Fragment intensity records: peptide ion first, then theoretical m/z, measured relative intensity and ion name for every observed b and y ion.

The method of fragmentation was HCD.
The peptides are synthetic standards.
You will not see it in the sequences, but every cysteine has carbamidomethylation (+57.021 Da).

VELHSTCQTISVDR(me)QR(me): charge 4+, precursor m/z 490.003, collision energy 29
189.1346/5 (y1)
229.1183/18 (b2)
244.1586/23 (y3++)
351.2063/4 (y5++)
394.7223/52 (y6++)
430.8910/2 (y10+++)
451.2643/65 (y7++)
478.2187/2 (b8++)
479.2613/6 (b4)
487.3099/5 (y3)
501.7882/100 (y8++)
528.7426/2 (b9++)
539.2705/55 (y13+++)
565.8174/49 (y9++)
576.9651/22 (y14+++)
619.9794/27 (y15+++)
645.8328/17 (y10++)
667.3409/5 (b6)
696.3566/19 (y11++)
739.8726/71 (y12++)
808.4021/11 (y13++)
827.3716/7 (b7)
955.4302/4 (b8)

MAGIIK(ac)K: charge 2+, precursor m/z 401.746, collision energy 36
147.1128/10 (y1)
203.0849/20 (b2)
260.1064/13 (b3)
317.2183/100 (y2)
430.3024/32 (y3)
543.3865/3 (y4)
600.4079/18 (y5)
671.4450/15 (y6)

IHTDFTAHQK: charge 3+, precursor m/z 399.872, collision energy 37
147.1128/10 (y1)
206.6188/15 (y3++)
242.1373/4 (y4++)
251.1503/100 (b2)
275.1714/32 (y2)
292.6612/2 (y5++)
352.1979/9 (b3)
366.1954/2 (y6++)
412.2303/50 (y3)
467.2249/24 (b4)
474.2327/4 (y8++)
483.2674/32 (y4)
614.2933/4 (b5)
731.3835/7 (y6)
846.4105/4 (y7)

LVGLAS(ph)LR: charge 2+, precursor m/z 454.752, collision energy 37
175.1190/100 (y1)
213.1598/53 (b2)
270.1812/30 (b3)
288.2030/50 (y2)
455.2014/7 (y3)
696.3440/22 (y6)
795.4124/4 (y7)

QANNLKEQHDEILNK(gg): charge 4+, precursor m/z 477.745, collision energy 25
188.1030/6 (y2++)
200.1030/5 (b2)
244.6450/9 (y3++)
261.1557/100 (y1)
375.1987/78 (y2)
399.7089/4 (b7++)
436.5374/18 (b11+++)
456.5686/5 (y10+++)
463.7382/69 (b8++)
474.2320/10 (b12+++)
488.2827/23 (y3)
494.2633/7 (y11+++)
532.2676/13 (b9++)
549.9410/24 (b14+++)
570.2919/9 (y13+++)
593.9710/19 (y14+++)
654.3024/41 (b11++)
684.3493/5 (y10++)
710.8444/45 (b12++)
767.3864/23 (b13++)
797.9128/6 (y12++)
798.4105/9 (b7)
824.4079/10 (b14++)

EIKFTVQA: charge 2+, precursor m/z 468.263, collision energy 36
218.1135/65 (y2)
243.1339/19 (b2)
371.2289/35 (b3)
518.2973/100 (b4)
619.3450/73 (b5)
693.3930/27 (y6)
718.4134/38 (b6)

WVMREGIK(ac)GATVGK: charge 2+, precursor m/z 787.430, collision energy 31
147.1128/27 (y1)
204.1343/100 (y2)
286.1550/19 (b2)
303.2027/49 (y3)
404.2504/28 (y4)
521.7787/10 (b8++)
532.3090/21 (y6)
550.2895/23 (b9++)
573.2966/5 (b4)
585.8080/10 (b10++)
636.3319/12 (b11++)
685.8661/3 (b12++)
702.4145/5 (y7)
872.4447/28 (b7)
1042.5503/37 (b8)
1099.5717/22 (b9)
1157.6637/4 (y11)
1170.6088/38 (b10)
1271.6565/51 (b11)
1288.7042/18 (y12)
1370.7250/46 (b12)
1427.7463/22 (b13)

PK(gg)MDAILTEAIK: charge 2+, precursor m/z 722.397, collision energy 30
147.1128/67 (y1)
260.1969/40 (y2)
331.2340/31 (y3)
340.1979/51 (b2)
442.2390/12 (b7++)
460.2766/15 (y4)
471.2384/29 (b3)
492.7628/13 (b8++)
557.2841/20 (b9++)
561.3243/22 (y5)
586.2654/18 (b4)
592.8026/22 (b10++)
657.3025/23 (b5)
673.8710/40 (y11++)
674.4083/31 (y6)
770.3865/62 (b6)
858.5295/22 (y8)
883.4706/45 (b7)
973.5565/36 (y9)
984.5182/17 (b8)
1104.5969/100 (y10)
1113.5609/24 (b9)
1184.5980/65 (b10)
1297.6820/15 (b11)
1346.7349/15 (y11)

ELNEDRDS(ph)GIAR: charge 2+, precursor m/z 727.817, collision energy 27
175.1190/56 (y1)
246.1561/24 (y2)
416.2616/100 (y4)
427.6976/40 (y7++)
485.2111/15 (y8++)
583.2599/57 (y5)
606.7538/21 (y10++)
663.2959/23 (y11++)
854.3880/34 (y7)
872.3745/74 (b7)
969.4150/17 (y8)
1209.4784/22 (b10)
1280.5155/31 (b11)